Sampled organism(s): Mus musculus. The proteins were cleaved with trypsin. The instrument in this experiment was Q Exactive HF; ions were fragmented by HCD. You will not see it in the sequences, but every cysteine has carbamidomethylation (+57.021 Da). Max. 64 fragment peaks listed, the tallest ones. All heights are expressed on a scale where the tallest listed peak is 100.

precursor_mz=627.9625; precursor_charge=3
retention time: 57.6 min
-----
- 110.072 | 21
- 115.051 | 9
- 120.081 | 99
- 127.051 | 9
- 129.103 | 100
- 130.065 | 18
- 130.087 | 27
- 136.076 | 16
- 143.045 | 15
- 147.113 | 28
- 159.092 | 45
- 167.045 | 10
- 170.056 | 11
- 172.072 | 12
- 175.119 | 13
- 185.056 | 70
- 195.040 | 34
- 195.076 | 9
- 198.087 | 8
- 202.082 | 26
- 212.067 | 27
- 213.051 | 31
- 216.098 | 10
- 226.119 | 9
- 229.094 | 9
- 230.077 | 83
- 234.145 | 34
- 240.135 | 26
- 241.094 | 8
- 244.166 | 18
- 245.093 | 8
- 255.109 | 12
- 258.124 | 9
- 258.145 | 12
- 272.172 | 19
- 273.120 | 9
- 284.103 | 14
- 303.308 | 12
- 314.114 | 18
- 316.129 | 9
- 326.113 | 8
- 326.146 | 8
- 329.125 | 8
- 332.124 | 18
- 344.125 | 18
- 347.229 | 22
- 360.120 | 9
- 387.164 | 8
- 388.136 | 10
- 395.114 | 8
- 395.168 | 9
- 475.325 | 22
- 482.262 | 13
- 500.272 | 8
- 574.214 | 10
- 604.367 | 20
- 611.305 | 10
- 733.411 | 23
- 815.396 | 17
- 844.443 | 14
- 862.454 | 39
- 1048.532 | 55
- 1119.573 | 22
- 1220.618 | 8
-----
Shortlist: {"DNFGGGNTAWEEEKLSK": "99%"}
Mods: none
Calculated mass: 1880.8541 Da
Precursor error: +6.2 ppm
Matched intensity: 67%
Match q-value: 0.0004
Interpreted peaks:
- y1, 147.113
- y2, 234.145
- y3, 347.229
- y4, 475.325
- y5, 604.367
- y6, 733.411
- y7, 862.454
- y8, 1048.532
- y9, 1119.573
- y10, 1220.618
- b2, 230.077
- y1-H2O, 129.103
- y1-NH3, 130.087
- y7-H2O, 844.443
- b2-H2O, 212.067
- b2-NH3, 213.051
- b3-NH3, 360.120
- a2, 202.082
- internal-GG, 115.051
- internal-GN, 172.072
- internal-NT-H2O, 198.087
- internal-NT, 216.098
- internal-GGN, 229.094
- internal-EK-H2O, 240.135
- internal-GNT-H2O, 255.109
- internal-AW, 258.124
- internal-EK, 258.145
- internal-GNT, 273.120
- internal-WE, 316.129
- internal-AWE, 387.164
- internal-EEE, 388.136
- internal-EEKL, 500.272
- internal-WEEE, 574.214
- F immonium, 120.081
- W immonium, 159.092